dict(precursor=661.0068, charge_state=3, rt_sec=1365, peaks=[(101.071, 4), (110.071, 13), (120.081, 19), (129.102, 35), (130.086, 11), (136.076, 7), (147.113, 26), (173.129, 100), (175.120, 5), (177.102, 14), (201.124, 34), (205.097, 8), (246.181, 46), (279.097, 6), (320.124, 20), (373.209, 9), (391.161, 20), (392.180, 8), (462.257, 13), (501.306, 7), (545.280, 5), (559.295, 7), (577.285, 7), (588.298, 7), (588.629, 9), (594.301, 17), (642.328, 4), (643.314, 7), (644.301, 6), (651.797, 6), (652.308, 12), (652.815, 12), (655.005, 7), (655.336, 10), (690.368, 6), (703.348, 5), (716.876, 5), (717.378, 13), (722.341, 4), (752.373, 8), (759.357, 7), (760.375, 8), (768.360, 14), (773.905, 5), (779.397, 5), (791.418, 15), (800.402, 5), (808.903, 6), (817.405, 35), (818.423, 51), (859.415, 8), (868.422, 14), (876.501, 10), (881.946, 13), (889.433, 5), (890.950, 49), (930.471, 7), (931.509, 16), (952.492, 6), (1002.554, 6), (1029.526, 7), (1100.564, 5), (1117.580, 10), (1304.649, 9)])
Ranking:
- TVFSNKGFAHTTIDTDVK - 0.99
Mods: none
Mass error: +1.7 ppm
Explained intensity: 63%
Bonds covered: 14 of 17
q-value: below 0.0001
Protein match: Electron transfer flavoprotein alpha subunit (Celly_1954, F0RD75)
Protein positions: 131-148
Organism: Cellulophaga lytica
Neutral mass: 1979.999 Da
Residues whose order the peaks leave open: T1-V2, G7-F8, T15-D16
Matched peaks: 110.07 -> imm. H; 120.08 -> imm. F; 129.10 -> y1-H2O; 130.09 -> y1-NH3; 147.11 -> y1; 173.13 -> a2; 177.10 -> int(GF-CO); 201.12 -> b2; 205.10 -> int(GF); 246.18 -> y2; 462.26 -> y4; 545.28 -> b10^2; 577.29 -> y5; 594.30 -> y16^3; 655.01 -> precursor-H2O^3; 655.34 -> precursor-NH3^3; 690.37 -> y6; 716.88 -> y13^2; 760.38 -> b14^2; 773.91 -> y14^2; 791.42 -> y7; 808.90 -> y15-NH3^2; 817.41 -> y15^2; 859.42 -> b16-H2O^2; 868.42 -> b16^2; 881.95 -> y16-H2O^2; 890.95 -> y16^2; 952.49 -> b9; 1029.53 -> y9; 1100.56 -> y10; 1304.65 -> y12

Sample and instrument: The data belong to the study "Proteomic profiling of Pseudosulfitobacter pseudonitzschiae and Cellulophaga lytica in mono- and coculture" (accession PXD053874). The study's record names Cellulophaga lytica and Pseudosulfitobacter pseudonitzschiae. Conditions of this sample: material: cells from agar colonies; medium: RMAR agar (1.2% agar). Protease used: trypsin. Tandem mass spectra were obtained on Orbitrap Exploris 480 by means of HCD fragmentation.